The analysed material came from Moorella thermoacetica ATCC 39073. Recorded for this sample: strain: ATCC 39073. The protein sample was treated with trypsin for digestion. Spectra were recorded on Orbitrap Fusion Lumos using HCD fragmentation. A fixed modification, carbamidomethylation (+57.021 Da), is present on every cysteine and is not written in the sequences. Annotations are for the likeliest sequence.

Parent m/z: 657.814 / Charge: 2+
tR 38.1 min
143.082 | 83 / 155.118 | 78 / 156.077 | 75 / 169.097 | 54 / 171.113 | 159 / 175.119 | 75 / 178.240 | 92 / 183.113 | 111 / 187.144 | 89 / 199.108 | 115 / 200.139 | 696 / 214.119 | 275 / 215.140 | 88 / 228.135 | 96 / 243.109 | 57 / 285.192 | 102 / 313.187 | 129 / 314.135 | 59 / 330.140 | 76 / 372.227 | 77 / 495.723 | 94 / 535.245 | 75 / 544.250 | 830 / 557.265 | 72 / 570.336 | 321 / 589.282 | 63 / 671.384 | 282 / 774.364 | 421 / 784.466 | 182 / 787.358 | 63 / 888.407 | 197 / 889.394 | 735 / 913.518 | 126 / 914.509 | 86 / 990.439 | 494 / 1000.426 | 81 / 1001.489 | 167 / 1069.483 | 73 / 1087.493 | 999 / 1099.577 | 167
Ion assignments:
PT-CO internal: 171.113
y1: 175.119
PT internal: 199.108
a2: 200.139
b2: 228.135
QN internal: 243.109
PTN(+0.98) internal: 314.135
y8++: 495.723
y9-H2O++: 535.245
y9++: 544.250
y4: 589.282
y6: 774.364
y7: 889.394
y8: 990.439
y9-H2O: 1069.483
y9: 1087.493
Proposed peptides:
#1 NLPTN(+0.98)GQNNWR | high, 98%
Modifications: deamidation on N5
Chemical formula: C55H83N19O19
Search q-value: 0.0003
Order not fixed by the main ion series: N1-L2, G6-Q7, N8-W10